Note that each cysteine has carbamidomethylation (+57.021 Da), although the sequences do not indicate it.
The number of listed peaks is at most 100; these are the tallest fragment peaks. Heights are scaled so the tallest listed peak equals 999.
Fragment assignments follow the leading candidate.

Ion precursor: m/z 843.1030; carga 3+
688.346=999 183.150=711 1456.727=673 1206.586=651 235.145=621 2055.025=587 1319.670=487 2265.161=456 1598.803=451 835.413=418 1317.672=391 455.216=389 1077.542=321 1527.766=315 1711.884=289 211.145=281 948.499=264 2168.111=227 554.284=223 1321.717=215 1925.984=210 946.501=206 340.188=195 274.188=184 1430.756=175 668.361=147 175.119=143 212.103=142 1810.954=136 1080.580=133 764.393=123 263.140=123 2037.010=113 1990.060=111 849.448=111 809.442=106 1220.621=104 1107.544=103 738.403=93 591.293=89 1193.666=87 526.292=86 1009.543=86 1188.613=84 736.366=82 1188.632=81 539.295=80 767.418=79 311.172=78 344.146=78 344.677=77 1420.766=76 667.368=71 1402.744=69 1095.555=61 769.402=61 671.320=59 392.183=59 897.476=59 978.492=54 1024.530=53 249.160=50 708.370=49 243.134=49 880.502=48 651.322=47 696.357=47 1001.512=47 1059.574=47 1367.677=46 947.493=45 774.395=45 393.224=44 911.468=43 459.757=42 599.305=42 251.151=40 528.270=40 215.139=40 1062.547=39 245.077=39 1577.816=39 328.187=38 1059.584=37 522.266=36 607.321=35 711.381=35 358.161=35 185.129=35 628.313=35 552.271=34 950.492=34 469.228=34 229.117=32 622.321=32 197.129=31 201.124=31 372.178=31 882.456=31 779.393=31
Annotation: 175.119 is y1, 183.150 is int. PI-CO, 185.129 is int. IA, 197.129 is int. VP, 201.124 is int. EV-CO, 211.145 is int. PI, 215.139 is int. IE-CO, 229.117 is int. EV, 235.145 is a2, 243.134 is int. IE, 245.077 is int. ED, 251.151 is int. HL, 263.140 is b2, 274.188 is y2, 328.187 is int. DVI, 340.188 is int. PIE, 344.146 is int. EDV, 344.677 is y6^2+, 358.161 is int. IED, 372.178 is int. LEE, 393.224 is int. IAAH, 455.216 is int. PIED, 554.284 is int. PIEDV, 591.293 is y5, 667.368 is int. PIEDVI, 671.320 is y6-NH3, 688.346 is y6, 764.393 is y13^2+, 835.413 is y7, 897.476 is y16-NH3^2+, 911.468 is b16-H2O^2+, 948.499 is y8, 1077.542 is y9, 1206.586 is y10, 1319.670 is y11, 1321.717 is b12, 1456.727 is y12, 1527.766 is y13, 1598.803 is y14, 1711.884 is y15, 1810.954 is y16, 1925.984 is y17, 2037.010 is y18-H2O, 2055.025 is y18, 2168.111 is y19, 2265.161 is y20
Putative IDs:
#1 YVPIEDVIAAHLEELFPGMEVR - 99%
Chemical formula: C116H179N27O34S; Error: +1.7 ppm; Cleavages seen: 18 of 21; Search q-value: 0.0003; Organism: Streptomyces rimosus; Observed mass: 2526.287 Da; Order taken from the database: Y1-V2, G18-E20

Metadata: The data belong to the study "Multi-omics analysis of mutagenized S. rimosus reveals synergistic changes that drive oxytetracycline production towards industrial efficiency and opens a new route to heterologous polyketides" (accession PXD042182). The biological material was derived from Streptomyces rimosus subsp. rimosus. Sample details: material: cells. Cleaved with trypsin. For these measurements the instrument was Q Exactive HF. Charge deconvolution was applied to those fragments whose charge was readable.